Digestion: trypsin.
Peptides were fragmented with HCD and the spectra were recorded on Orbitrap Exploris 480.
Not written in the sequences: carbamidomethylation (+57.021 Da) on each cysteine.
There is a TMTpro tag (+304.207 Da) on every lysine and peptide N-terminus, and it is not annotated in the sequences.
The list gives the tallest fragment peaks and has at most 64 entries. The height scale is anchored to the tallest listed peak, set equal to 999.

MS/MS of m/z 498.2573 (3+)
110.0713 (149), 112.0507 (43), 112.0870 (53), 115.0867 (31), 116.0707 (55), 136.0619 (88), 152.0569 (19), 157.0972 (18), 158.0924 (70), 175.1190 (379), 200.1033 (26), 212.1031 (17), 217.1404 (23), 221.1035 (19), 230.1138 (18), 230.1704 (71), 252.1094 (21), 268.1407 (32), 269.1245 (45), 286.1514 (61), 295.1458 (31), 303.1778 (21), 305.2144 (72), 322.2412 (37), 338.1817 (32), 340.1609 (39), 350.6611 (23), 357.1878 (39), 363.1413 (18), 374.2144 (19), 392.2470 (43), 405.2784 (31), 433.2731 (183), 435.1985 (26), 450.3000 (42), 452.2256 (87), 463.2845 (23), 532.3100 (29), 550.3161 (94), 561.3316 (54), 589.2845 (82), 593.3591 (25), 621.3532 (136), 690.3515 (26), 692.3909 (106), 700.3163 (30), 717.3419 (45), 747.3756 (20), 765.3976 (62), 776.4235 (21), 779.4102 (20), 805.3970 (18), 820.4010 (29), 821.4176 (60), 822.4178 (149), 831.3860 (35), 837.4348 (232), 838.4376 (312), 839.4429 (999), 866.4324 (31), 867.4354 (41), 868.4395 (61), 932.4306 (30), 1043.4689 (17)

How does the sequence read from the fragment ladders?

Precursor: m/z 498.2573; charge: 3+; neutral mass: 1491.750 Da.

We read the y series from the C-terminus, starting from water plus a proton (19.018):
y1 175.1190: +156.1012 = R
y2 338.1817: +163.0627 = Y
y3 452.2256: +114.0439 = N
y4 589.2845: +137.0589 = H
y5 717.3419: +128.0574 = Q
y6 831.3860: +114.0441 = N
y7 932.4306: +101.0446 = T
The whole peptide (MH+) lies 560.33 above the last y ion, matching possibly Q + Q, after taking off the terminal +304.21

b series read N-terminus first; origin at a proton (1.007):
b1 433.2731: +432.2658 = Q with the terminal +304.21
b2 561.3316: +128.0585 = Q
b4 776.4235: +215.0919 = possibly N + T, or Q + S

Match = QQTNQHNYR, mass (calc.) = 1491.750 Da.

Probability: 0.99
Peak annotations:
175.1190 → y1+
433.2731 → b1+
110.0713 → imm(H)
452.2256 → y3+
589.2845 → y4+
305.2144 → whole tag
158.0924 → y1-NH3+
561.3316 → b2+
112.0870 → imm(R-NH3)
717.3419 → y5+
831.3860 → y6+
338.1817 → y2+
405.2784 → a1+
295.1458 → y4++
700.3163 → y5-NH3+
932.4306 → y7+
435.1985 → y3-NH3+
350.6611 → y5-NH3++
776.4235 → b4+
1043.4689 → y8-NH3+